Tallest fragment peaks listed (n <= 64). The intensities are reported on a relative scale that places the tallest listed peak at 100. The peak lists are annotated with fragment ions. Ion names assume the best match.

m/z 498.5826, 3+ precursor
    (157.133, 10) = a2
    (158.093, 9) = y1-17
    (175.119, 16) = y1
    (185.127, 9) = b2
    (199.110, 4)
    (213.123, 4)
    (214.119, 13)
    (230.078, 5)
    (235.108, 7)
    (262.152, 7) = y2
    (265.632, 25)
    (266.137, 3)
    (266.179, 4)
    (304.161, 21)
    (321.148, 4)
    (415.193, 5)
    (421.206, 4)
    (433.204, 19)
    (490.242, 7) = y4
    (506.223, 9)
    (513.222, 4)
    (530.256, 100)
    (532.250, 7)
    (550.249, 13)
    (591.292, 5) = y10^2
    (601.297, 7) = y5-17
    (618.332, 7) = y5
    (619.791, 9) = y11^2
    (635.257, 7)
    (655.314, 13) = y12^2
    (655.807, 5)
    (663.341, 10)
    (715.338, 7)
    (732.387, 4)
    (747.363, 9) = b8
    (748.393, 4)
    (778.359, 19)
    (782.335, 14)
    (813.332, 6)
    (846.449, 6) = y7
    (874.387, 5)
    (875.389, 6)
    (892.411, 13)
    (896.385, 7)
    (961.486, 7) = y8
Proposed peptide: LAAGGYDVEKNNSR
Est. probability: 99%
Modifications: none | Elemental formula: C62H100N20O23 | Precursor mass error: -0.7 ppm | Share of listed intensity explained: 25% | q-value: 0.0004 | Neutral mass: 1492.726 Da | Termini: one end was not made by the enzyme

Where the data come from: The sample is from Mus musculus. Digested with trypsin. Tandem mass spectra were obtained on Orbitrap Exploris 480 by means of HCD fragmentation.